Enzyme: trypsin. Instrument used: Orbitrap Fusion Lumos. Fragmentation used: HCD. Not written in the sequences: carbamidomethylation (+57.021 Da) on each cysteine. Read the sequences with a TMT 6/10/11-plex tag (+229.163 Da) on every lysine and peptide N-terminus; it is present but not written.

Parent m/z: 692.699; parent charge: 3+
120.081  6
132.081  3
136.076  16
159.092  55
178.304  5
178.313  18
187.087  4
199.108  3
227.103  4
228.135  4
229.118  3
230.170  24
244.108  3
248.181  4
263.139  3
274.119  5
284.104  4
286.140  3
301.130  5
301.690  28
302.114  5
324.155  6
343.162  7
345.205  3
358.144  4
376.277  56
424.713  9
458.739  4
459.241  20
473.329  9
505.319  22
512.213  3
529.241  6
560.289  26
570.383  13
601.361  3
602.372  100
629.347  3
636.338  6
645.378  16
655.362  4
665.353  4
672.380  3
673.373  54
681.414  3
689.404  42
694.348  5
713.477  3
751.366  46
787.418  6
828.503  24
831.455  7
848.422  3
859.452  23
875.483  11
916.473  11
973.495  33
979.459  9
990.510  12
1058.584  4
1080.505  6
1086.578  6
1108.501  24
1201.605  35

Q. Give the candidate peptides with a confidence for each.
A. GGDTIWGGLDWSPEK
Posterior probability: 0.99
Runners-up: none close

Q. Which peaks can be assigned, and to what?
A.
ion	m/z
imm W	159.092
int PE-CO	199.108
int PE	227.103
int GGL	228.135
int LD	229.118
cleaved tag	230.170
int WG	244.108
int WS	274.119
int GLD	286.140
int WGG	301.130
y3^2+	301.690
int DW	302.114
int GGLD	343.162
y4^2+	345.205
y1	376.277
b3	459.241
y2	505.319
b4	560.289
y3	602.372
a5	645.378
b5-H2O	655.362
y4-NH3	672.380
b5	673.373
y4	689.404
a6	831.455
b6	859.452
y5	875.483
b7	916.473
b8	973.495
y6	990.510
a9	1058.584
b9	1086.578
b10	1201.605

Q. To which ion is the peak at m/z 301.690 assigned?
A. The peak at m/z 301.690 comes from y3^2+, that is, the last 3 residues (PEK), charge 2+.

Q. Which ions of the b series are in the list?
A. b3, b4, b5, b6, b7, b8, b9 and b10.

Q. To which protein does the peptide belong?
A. Phospholipid:diacylglycerol acyltransferase 1 (PDAT1, Q9FNA9), residues 355 to 369; it is shared, with other genes numbering 3.